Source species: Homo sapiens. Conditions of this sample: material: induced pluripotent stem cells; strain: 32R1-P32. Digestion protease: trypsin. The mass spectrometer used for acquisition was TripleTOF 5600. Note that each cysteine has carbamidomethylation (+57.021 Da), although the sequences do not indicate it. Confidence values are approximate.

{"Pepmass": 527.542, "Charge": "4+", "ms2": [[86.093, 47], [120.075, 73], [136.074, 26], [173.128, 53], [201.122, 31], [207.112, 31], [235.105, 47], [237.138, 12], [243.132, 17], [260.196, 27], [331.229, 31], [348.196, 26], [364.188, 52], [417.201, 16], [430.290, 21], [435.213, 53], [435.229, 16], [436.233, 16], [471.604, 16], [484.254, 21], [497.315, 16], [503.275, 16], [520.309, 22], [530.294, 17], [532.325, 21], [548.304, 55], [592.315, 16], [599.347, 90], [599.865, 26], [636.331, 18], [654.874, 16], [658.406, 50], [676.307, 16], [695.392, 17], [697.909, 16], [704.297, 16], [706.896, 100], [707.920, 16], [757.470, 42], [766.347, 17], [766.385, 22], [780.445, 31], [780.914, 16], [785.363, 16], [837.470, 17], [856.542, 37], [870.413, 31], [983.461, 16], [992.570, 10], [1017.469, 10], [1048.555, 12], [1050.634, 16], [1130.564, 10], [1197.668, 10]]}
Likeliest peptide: SLYALFSQFGHVVDIVALK [very high]
Monoisotopic mass: 2106.1514 Da
Cleavages seen: 13 of 18
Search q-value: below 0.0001
Source protein: U2 small nuclear ribonucleoprotein B'' (SNRPB2, P08579)
Residues: 26-44
Taxon: Homo sapiens
Labelled peaks: y13 2+ = 706.896, y11 2+ = 599.347, b5 = 548.304, a2 = 173.128, b3 = 364.188, y6 = 658.406, YA internal = 235.105, y7 = 757.470, y8 = 856.542, y14 2+ = 780.445, b2 = 201.122, YA-CO internal = 207.112, y3 = 331.229, y2 = 260.196, imm Y = 136.074, a5 = 520.309, b5-H2O = 530.294, y13 3+ = 471.604, b4 = 435.229, y9 2+ = 497.315, y12-NH3 2+ = 654.874, y10 = 1050.634